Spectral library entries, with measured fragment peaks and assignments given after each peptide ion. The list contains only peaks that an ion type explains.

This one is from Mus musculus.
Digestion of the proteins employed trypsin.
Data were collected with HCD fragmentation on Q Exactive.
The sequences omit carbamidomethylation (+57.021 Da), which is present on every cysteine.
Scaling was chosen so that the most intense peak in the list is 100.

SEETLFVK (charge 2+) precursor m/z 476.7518
120.081	100	F immonium
129.102	18	y_1-H2O
130.087	9	y_1-NH3
147.113	17	y_1
189.087	36	a_2
217.081	15	b_2
246.180	8	y_2
344.182	7	internal ETL
393.249	6	y_3
607.384	6	y_5
736.424	18	y_6
ID confidence: very high

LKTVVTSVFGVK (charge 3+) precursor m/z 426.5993
120.081	70	F immonium
129.102	87	y_1-H2O
130.086	29	y_1-NH3
147.113	49	y_1
159.113	30	internal SV-CO
173.128	29	internal TV-CO
187.108	8	internal SV
189.086	9	internal TS
201.123	29	internal TV
205.097	12	internal FG
242.186	13	b_2
246.181	14	y_2
303.202	48	y_3
304.165	12	internal VFG
391.199	8	internal SVFG
424.293	10	b_4-H2O
442.302	21	b_4
450.271	100	y_4
541.371	10	b_5
549.339	31	y_5
636.371	57	y_6
737.418	38	y_7
ID confidence: very high

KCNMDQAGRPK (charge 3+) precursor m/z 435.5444
101.072	25	Q immonium
104.054	15	M immonium
129.102	100	y_1-H2O
147.112	18	y_1
244.165	29	y_2
320.182	22	y_6-NH3++
403.176	37	b_3
457.286	68	y_4
528.323	56	y_5
534.211	18	b_4
639.361	30	y_6-NH3
649.237	32	b_5
656.371	26	y_6
ID confidence: very high